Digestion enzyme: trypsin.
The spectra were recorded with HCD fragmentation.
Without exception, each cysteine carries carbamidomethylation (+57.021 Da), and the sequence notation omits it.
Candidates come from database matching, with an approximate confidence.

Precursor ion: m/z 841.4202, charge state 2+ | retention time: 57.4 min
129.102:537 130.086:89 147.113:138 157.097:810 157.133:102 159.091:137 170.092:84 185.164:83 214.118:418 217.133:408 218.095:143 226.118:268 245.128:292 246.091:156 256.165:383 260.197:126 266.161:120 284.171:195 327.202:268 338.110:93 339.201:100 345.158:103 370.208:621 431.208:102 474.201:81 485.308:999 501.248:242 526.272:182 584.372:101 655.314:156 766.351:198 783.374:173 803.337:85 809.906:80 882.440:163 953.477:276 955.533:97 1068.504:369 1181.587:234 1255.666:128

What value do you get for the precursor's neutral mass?
Computed: 1680.826 Da. Method: (m/z − 1.00728) × 2.

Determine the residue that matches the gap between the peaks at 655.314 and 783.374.
The peaks are 128.060 apart, matching glutamine (Q) with residue mass 128.059.

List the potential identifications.
(carb)-LVNMLDAVQENQHK (confidence 99%)

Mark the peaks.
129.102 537 a1+
130.086 89 y1-NH3+
147.113 138 y1+
157.097 810 b1+
157.133 102 ?
159.091 137 ?
170.092 84 ?
185.164 83 ?
214.118 418 internal VN
217.133 408 ?
218.095 143 internal NM-CO
226.118 268 ?
245.128 292 ?
246.091 156 internal NM
256.165 383 b2+
260.197 126 ?
266.161 120 y2-H2O+
284.171 195 y2+
327.202 268 ?
338.110 93 ?
339.201 100 ?
345.158 103 internal VNM
370.208 621 b3+
431.208 102 ?
474.201 81 internal NMLD
485.308 999 ?
501.248 242 b4+
526.272 182 y4+
584.372 101 ?
655.314 156 y5+
766.351 198 y6-NH3+
783.374 173 y6+
803.337 85 ?
809.906 80 ?
882.440 163 y7+
953.477 276 y8+
955.533 97 ?
1068.504 369 y9+
1181.587 234 y10+
1255.666 128 ?